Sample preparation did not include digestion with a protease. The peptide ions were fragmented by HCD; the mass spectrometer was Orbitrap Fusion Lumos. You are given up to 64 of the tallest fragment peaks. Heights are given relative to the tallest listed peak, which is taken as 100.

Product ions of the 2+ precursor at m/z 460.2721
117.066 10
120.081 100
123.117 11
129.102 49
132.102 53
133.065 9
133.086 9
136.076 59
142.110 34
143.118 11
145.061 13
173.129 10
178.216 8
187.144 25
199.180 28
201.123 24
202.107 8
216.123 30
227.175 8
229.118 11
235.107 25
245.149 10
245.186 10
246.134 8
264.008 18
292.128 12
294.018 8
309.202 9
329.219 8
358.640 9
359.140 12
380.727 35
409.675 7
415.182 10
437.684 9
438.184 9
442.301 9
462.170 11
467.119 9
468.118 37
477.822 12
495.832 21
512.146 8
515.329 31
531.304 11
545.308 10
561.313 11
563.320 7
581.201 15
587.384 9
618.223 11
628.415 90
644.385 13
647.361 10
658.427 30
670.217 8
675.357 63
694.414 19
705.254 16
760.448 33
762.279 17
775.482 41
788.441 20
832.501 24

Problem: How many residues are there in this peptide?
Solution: Residues: 8.

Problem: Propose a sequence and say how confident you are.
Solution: SGFLRNLL
ID confidence: secure
Other contenders: none

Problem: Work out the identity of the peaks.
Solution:
- 117.066: a2
- 120.081: F immonium
- 132.102: y1
- 145.061: b2
- 227.175: y2-H2O
- 245.186: y2
- 292.128: b3
- 515.329: y4
- 531.304: internal-FLRN
- 561.313: b5
- 628.415: y5
- 647.361: a6
- 675.357: b6
- 760.448: a7
- 775.482: y6
- 788.441: b7
- 832.501: y7

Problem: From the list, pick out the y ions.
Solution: y1, y2, y4, y5, y6 and y7.

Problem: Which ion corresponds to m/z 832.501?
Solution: m/z 832.501 is assigned as y7, that is, the last 7 residues (GFLRNLL), charge 1+.